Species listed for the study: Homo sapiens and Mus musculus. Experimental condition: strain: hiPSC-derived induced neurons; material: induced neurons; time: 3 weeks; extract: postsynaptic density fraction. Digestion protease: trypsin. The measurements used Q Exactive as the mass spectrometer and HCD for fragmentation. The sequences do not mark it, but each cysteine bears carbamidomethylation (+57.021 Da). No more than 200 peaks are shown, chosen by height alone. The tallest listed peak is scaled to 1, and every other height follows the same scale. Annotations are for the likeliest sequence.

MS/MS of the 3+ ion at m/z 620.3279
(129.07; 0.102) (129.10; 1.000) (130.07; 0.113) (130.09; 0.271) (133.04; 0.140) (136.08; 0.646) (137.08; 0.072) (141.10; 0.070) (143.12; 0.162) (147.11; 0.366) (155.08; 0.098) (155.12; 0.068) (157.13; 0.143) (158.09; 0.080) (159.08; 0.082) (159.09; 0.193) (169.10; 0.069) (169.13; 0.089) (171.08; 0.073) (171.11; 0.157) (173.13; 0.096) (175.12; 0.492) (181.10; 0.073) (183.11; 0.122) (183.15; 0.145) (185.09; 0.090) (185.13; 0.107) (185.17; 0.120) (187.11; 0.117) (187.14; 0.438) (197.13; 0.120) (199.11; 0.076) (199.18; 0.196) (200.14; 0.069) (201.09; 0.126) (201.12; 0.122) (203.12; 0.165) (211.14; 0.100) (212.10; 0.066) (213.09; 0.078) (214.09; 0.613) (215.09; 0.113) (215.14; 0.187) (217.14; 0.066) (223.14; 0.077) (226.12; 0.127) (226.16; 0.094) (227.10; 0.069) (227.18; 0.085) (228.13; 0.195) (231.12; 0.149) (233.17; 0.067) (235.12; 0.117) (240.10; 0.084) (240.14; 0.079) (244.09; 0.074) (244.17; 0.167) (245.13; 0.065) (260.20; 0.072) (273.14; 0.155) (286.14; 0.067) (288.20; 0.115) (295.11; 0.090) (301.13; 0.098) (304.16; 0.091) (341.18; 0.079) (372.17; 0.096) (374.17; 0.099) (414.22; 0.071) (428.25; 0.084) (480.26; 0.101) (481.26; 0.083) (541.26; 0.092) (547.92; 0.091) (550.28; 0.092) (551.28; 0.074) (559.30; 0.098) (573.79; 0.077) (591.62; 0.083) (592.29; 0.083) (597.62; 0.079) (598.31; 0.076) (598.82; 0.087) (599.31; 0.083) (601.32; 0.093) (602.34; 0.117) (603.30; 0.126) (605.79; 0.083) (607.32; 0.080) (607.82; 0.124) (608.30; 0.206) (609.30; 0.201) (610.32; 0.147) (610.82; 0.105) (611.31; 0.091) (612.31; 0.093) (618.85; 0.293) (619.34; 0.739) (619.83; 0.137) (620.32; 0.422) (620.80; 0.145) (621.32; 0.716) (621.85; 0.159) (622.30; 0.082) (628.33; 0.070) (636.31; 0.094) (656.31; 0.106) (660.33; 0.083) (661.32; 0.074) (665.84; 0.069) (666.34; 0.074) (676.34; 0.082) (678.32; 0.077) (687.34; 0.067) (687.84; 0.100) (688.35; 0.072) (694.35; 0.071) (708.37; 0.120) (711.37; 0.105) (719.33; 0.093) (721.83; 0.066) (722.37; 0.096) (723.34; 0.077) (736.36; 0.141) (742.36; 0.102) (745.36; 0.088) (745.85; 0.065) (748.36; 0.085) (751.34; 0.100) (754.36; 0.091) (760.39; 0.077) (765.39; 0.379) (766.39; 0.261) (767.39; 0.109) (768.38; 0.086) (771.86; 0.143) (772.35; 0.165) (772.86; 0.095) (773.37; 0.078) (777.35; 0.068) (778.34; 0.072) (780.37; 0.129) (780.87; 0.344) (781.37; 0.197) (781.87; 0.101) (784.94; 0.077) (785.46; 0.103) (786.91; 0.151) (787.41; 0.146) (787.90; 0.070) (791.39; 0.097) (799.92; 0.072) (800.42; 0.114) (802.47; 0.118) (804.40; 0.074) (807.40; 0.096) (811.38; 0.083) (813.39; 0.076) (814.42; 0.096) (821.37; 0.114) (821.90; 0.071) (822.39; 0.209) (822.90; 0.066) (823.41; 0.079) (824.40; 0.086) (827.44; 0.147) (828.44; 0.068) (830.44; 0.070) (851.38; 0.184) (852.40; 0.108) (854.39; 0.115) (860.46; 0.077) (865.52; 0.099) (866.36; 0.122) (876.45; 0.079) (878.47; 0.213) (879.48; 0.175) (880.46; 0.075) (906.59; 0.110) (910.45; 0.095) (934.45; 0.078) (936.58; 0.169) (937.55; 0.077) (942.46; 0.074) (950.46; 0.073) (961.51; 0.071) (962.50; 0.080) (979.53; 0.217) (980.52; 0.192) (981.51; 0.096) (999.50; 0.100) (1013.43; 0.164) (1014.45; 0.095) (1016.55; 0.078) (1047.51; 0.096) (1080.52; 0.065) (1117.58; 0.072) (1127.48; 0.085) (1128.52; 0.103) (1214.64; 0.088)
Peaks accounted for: 129.10 y1-H2O, 130.09 y1-NH3, 147.11 y1, 200.14 a2, 228.13 b2, 304.16 b5++, 607.32 b5, 708.37 b6, 748.36 b7-NH3, 765.39 b7, 766.39 b7 iso1, 767.39 b7 iso2, 807.40 b14++, 999.50 b9
First choice: QVLHETGFSTELDRVK
Confidence: 90%
Molecular formula: C81H131N23O27 | Share of listed intensity explained: 12% | Neutral mass: 1857.962 Da